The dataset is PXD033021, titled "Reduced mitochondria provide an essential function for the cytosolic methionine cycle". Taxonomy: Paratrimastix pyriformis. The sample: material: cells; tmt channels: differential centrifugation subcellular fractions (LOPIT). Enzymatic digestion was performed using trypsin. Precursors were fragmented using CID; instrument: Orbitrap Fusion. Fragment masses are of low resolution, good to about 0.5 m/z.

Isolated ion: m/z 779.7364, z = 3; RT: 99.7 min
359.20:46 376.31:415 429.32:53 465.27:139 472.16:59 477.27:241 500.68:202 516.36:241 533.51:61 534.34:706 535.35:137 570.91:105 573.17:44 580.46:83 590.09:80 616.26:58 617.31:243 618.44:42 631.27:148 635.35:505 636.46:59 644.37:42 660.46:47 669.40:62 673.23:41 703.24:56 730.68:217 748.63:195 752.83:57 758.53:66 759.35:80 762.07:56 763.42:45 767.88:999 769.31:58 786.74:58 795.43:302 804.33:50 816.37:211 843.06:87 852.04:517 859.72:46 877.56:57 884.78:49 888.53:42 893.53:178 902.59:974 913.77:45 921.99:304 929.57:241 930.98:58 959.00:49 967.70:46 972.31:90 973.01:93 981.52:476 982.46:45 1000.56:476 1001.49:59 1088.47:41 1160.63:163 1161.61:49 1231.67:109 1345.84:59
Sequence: (tmt)-AQAMGQLAC(cam)ANDELTGTK(tmt) [0.99]
Molecular formula: C91[13C]8H167N25[15N]2O33S2; Share of listed intensity explained: 73%; Backbone bonds with an ion: 14 of 17; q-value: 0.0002; Source protein: E3 ubiquitin-protein ligase HECTD1 (PAPYR_7289, A0ABQ8UFU3); Taxon: Paratrimastix pyriformis; Residues the ladder does not order: A1-Q2, A3-M4, G5-Q6
Fragment assignments:
902.59	b15^2+
534.34	y3
852.04	b14^2+
635.35	y4
981.52	b17^2+
1000.56	b8
376.31	y1
921.99	b16-H2O^2+
795.43	b13^2+
617.31	y4-H2O
929.57	b7
516.36	y3-H2O
477.27	y2
730.68	b12^2+ or y5-H2O
816.37	b6
748.63	y5
893.53	b15-H2O^2+
1160.63	b9
631.27	b4
465.27	b7^2+
535.35	y3 isotope
1231.67	b10
843.06	b14-H2O^2+
669.40	y10^2+
1345.84	b11
636.46	y4 isotope
1001.49	b8 isotope
616.26	b10^2+
930.98	b16^2+
877.56	y6
429.32	b2
1161.61	b9 isotope
359.20	y1-NH3